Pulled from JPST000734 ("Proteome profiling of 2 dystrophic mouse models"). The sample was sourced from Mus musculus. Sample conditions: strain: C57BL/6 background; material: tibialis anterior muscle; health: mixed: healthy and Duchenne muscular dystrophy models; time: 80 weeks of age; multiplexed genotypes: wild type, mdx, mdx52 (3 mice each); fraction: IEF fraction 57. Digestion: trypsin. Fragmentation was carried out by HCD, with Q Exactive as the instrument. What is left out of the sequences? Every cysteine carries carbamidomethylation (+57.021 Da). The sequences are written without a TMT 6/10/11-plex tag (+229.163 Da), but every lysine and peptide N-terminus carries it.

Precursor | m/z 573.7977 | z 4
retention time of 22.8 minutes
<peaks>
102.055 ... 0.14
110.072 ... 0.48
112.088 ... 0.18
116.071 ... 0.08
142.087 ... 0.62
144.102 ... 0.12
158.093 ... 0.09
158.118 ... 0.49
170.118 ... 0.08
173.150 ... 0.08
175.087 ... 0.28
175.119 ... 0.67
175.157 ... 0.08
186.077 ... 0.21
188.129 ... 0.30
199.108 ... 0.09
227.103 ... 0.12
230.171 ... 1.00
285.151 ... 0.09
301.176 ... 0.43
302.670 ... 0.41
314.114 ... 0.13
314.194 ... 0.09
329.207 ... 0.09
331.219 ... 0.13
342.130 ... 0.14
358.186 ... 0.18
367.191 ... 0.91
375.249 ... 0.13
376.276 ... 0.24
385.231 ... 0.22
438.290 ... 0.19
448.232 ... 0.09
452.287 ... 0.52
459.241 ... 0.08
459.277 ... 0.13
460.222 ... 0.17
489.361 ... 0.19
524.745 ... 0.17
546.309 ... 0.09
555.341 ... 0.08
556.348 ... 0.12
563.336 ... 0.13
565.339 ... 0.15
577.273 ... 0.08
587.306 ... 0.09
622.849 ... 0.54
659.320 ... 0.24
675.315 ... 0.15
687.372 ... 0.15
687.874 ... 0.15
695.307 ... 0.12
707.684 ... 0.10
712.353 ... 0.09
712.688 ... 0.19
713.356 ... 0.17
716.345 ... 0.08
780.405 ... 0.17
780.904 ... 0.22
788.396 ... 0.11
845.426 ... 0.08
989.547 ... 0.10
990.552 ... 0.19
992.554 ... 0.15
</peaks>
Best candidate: TQSKPEDEADEW(+15.99)ARR
Chance of being right: 75%
Also possible: none in contention
Neutral mass: 2291.162 Da
Annotated peaks: whole tag 230.17; y5^2 367.19; y1 175.12; b7^2 622.85; b4^2 452.29; y4^2 302.67; b10^2 isotope 780.90; y3-NH3 385.23; y5-H2O^2 358.19; imm. R-NH3 112.09; y7^2 460.22; y8^2 524.75; b10^2 780.41; b8^2 isotope 687.87; b6^2 565.34; b8^2 687.37; imm. E 102.06; int PED 342.13; b1 331.22; b2 459.28; y11^2 695.31; y2-NH3 314.19; y4-NH3 587.31; b3 546.31; y1-NH3 158.09; y5-NH3 716.35